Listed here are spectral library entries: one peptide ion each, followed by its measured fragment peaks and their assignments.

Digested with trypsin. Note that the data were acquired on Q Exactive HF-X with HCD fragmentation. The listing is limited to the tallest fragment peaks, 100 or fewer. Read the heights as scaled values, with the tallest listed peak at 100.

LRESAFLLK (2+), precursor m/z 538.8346
101.109 4 imm K
102.057 3 imm E
104.055 9
110.073 4
120.082 13 imm F
129.068 6
129.104 57 y1-H2O
130.088 24 y1-NH3
136.077 5
145.099 3
147.115 42 y1
155.120 4
157.099 8
171.079 12
175.121 13
183.115 3
185.167 14
187.110 18
187.147 7
189.089 16
197.130 3
200.142 4
201.126 5
203.087 5
204.137 5
205.103 7
207.115 20
213.163 4
215.106 12
215.142 16
217.085 40
217.133 4
230.117 6
235.112 8
242.189 4 y2-H2O
243.138 3
260.200 22 y2
270.162 3
284.164 4
286.154 4
300.924 5
303.181 5
312.159 4
322.685 10
323.187 15
330.170 20
338.696 3
346.147 8
390.215 4
391.242 4
399.242 3 b3
413.205 6
416.268 4
417.187 5
421.259 8
431.218 7
494.799 3
503.302 3
506.271 3
529.302 3
529.808 4
530.319 4 precursor-NH3(2+)
547.307 4
557.312 6 b5
560.322 21
622.262 3
628.340 4
644.363 56
645.366 100
659.392 14
676.385 4 a6
685.394 4
692.373 6
702.388 7
704.382 28 b6
727.428 4
728.432 11
729.413 3
730.430 13
745.413 11
746.416 26
761.355 4
789.471 16 a7
816.449 4
817.466 47 b7
840.517 4
841.518 14
842.509 4
844.498 4
846.491 10
858.494 5
859.500 19
861.477 10
864.390 9
876.498 9
902.559 13 a8
929.522 4
930.553 20 b8
947.539 11
974.524 3
P(correct): 0.98